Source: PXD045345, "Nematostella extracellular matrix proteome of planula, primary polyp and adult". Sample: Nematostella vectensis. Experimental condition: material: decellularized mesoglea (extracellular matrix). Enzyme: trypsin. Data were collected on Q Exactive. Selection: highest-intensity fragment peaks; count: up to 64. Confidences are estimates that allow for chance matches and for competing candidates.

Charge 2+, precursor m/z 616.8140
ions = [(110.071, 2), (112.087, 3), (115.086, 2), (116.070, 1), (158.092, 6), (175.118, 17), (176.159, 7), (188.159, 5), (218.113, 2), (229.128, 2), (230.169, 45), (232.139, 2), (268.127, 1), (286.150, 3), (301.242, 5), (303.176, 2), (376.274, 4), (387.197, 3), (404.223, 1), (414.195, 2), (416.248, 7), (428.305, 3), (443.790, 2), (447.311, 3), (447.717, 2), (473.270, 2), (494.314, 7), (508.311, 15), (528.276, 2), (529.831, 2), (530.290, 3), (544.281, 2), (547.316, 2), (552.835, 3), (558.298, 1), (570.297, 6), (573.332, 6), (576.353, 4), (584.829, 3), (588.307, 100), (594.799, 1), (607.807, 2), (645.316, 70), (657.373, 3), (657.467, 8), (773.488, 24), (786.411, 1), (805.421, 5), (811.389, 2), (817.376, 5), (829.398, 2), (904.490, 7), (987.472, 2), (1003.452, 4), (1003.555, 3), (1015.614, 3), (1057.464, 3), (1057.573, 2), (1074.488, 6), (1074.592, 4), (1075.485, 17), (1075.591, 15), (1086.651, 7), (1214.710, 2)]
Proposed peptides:
1. (tmt)-WGGDPSTGAR 0.99
Modified residues: a TMT 6/10/11-plex tag on the N-terminus | Error: -1.1 ppm | Share of listed intensity explained: 58% | Cleavages seen: 8 of 9 | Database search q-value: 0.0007 | From protein: Calx-beta domain-containing protein (NEMVEDRAFT_v1g239709, A7RP49) | Location: 50-59 | Protein's organism: Nematostella vectensis | Order not fixed by the main ion series: P5-S6
Labelled peaks: 112.087 is Imm-R-NH3 | 158.092 is y1-NH3 | 175.118 is y1 | 229.128 is y2-NH3 | 230.169 is tag ion | 286.150 is y3-NH3 | 303.176 is y3 | 387.197 is y4-NH3 | 404.223 is y4 | 414.195 is internal-PSTGA | 416.248 is b1 | 473.270 is b2 | 530.290 is b3 | 570.297 is y6-H2O | 588.307 is y6 | 607.807 is prec-H2O²⁺ | 645.316 is b4 | 811.389 is b6-H2O | 817.376 is y9 | 829.398 is b6 | 987.472 is b8